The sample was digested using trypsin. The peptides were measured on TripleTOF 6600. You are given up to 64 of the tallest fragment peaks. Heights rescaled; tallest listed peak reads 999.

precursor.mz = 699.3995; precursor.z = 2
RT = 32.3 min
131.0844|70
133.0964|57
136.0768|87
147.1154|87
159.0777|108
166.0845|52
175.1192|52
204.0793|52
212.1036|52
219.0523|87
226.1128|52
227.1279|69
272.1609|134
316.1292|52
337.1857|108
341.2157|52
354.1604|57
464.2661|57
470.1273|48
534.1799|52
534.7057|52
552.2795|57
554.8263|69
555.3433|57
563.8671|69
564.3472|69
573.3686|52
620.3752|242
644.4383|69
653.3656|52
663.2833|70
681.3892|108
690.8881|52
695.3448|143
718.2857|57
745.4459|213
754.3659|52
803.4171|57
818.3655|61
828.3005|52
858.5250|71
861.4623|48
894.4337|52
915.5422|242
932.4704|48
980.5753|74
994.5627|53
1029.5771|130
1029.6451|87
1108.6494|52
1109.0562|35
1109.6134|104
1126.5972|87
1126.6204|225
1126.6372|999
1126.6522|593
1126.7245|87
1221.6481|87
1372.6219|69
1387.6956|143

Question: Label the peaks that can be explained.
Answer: [(147.1154, "y1 +K"), (573.3686, "y5"), (745.4459, "y7 +TA"), (858.5250, "y8 +L"), (915.5422, "y9 +G"), (1029.5771, "y10 +N"), (1126.6522, "y11 +P"), (620.3752, "y12^2 +L"), (159.0777, "b2 +SA"), (272.1609, "b3 +L"), (653.3656, "b7"), (555.3433, "y5-H2O"), (1108.6494, "y11-H2O"), (1109.6134, "y11-NH3"), (554.8263, "y11-H2O^2"), (690.8881, "precursor-NH3^2")]

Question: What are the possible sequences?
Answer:
- SALPNGLTAAELIK [very strong, 99%]

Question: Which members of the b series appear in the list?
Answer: b2, b3 and b7.

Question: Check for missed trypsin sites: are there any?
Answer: Missed cleavages: none.

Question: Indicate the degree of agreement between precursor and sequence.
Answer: The calculated value is m/z 699.4036, and the resulting error is -5.8 ppm.